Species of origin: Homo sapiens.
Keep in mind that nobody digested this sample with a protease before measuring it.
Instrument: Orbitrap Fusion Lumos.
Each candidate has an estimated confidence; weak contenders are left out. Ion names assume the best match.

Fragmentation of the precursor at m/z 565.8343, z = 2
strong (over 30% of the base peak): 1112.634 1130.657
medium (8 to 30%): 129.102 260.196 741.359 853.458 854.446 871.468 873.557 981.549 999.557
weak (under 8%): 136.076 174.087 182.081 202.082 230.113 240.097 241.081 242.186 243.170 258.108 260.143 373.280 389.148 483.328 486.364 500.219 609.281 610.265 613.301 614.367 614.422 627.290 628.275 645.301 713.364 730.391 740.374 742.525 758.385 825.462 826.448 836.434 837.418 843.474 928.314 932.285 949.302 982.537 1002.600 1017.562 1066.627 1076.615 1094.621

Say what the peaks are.
260.196: y(2) +KI | 373.280: y(3) +I | 486.364: y(4) +I | 614.422: y(5) +Q | 873.557: y(7) +MK | 1002.600: y(8) +E | 258.108: b(2) +QE | 389.148: b(3) +M | 645.301: b(5) +KQ | 758.385: b(6) +I | 871.468: b(7) +I | 999.557: b(8) +K | 242.186: y(2)-H2O | 243.170: y(2)-NH3 | 240.097: b(2)-H2O | 241.081: b(2)-NH3 | 500.219: b(4)-NH3 | 627.290: b(5)-H2O | 628.275: b(5)-NH3 | 740.374: b(6)-H2O | 741.359: b(6)-NH3 | 853.458: b(7)-H2O | 854.446: b(7)-NH3 | 981.549: b(8)-H2O | 982.537: b(8)-NH3 | 230.113: a(2) | 730.391: a(6) | 843.474: a(7) | 1130.657: parent | 260.143: internal MK | 483.328: internal KQII

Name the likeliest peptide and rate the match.
QEMKQIIKI, high, 99%

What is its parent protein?
RuvB-like 1 (RUVBL1, Q9Y265), residues 369 to 377.